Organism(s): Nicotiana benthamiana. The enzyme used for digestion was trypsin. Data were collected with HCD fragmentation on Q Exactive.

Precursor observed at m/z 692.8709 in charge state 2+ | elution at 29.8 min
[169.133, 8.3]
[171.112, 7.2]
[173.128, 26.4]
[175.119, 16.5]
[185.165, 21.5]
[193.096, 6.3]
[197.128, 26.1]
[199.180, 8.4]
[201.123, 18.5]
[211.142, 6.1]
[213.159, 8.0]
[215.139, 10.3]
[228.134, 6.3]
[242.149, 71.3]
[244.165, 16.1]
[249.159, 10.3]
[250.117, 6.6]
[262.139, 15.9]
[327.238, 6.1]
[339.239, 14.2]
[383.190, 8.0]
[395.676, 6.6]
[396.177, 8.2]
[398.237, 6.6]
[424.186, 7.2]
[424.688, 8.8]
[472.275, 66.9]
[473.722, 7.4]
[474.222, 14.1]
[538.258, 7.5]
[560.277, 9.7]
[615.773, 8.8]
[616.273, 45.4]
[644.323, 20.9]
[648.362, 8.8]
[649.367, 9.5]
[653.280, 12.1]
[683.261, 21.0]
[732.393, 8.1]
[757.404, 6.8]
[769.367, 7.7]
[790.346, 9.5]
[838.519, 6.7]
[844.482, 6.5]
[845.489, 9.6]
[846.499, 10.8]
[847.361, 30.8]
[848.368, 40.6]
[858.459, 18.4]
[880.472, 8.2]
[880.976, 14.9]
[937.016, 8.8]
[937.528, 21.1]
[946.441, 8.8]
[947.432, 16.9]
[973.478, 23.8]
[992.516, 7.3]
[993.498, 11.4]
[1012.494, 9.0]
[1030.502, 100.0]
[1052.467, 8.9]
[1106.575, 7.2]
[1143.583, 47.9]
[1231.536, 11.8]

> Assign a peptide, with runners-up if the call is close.
AAVIGDTIGDPLKD
Est. probability: 99%

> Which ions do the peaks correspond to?
y(2) = 262.139; y(4) = 472.275; y(6) = 644.323; y(7) = 757.404; y(8) = 858.459; y(9) = 973.478; y(10) = 1030.502; y(11) = 1143.583; b(3) = 242.149; y(10)-H2O = 1012.494; internal PLK = 339.239; internal IGDP = 383.190

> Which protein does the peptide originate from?
H(+)-exporting diphosphatase (LOC104216758, A0A1U7VAX0, Nicotiana sylvestris), residues 721 to 734; the same sequence is also encoded elsewhere (other genes: 6).

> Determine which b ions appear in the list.
b3.

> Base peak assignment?
The ion at m/z 1030.502 is y(10), corresponding to the last 10 residues (GDTIGDPLKD), charge 1+.

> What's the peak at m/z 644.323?
The signal at m/z 644.323 is annotated y(6): the last 6 residues (GDPLKD), charge 1+.